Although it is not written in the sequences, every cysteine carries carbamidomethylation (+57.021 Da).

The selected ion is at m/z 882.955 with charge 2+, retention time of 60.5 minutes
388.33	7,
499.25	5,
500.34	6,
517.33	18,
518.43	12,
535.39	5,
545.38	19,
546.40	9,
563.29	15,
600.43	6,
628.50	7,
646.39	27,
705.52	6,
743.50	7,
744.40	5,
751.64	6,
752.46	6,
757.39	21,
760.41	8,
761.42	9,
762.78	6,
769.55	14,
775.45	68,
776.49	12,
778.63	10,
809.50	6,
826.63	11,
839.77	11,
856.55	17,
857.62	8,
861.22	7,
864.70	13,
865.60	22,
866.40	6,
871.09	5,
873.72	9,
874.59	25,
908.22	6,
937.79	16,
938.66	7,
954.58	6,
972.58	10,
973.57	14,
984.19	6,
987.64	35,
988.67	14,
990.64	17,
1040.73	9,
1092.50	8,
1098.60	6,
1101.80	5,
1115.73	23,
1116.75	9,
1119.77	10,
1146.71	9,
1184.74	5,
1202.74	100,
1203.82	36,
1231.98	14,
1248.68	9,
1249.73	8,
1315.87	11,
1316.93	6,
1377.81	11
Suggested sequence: YANTLSQLVEEEIQK [confident]
Share of listed intensity explained: 67%
Bonds covered: 9 of 14
Organism: Trypanosoma brucei
Measured neutral mass: 1763.895 Da
Fragment assignments:
388.33,y3
500.34,y4-NH3
517.33,y4
535.39,a5
545.38,b5-H2O
563.29,b5
628.50,y5-H2O
646.39,y5
760.41,b7-H2O
761.42,b7-NH3
775.45,y6
776.49,y6 M+1
856.55,y7-H2O
857.62,y7-H2O M+1
874.59,y7
972.58,b9-H2O
973.57,b9-NH3
987.64,y8
988.67,y8 M+1
990.64,b9
1098.60,y9-NH3
1101.80,b10-H2O
1115.73,y9
1116.75,y9 M+1
1119.77,b10
1184.74,y10-H2O
1202.74,y10
1203.82,y10 M+1
1248.68,b11
1249.73,b11 M+1
1315.87,y11
1316.93,y11 M+1
1377.81,b12

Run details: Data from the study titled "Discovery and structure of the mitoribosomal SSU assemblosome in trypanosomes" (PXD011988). Biological source: Trypanosoma brucei brucei TREU927. Experimental condition: strain: TREU927; material: affinity-purified mitoribosomal small subunit assembly intermediate. Proteolysis was carried out with trypsin. Measurements were performed with LTQ Orbitrap Elite as the instrument. The fragment scans are low resolution (about ±0.5 m/z).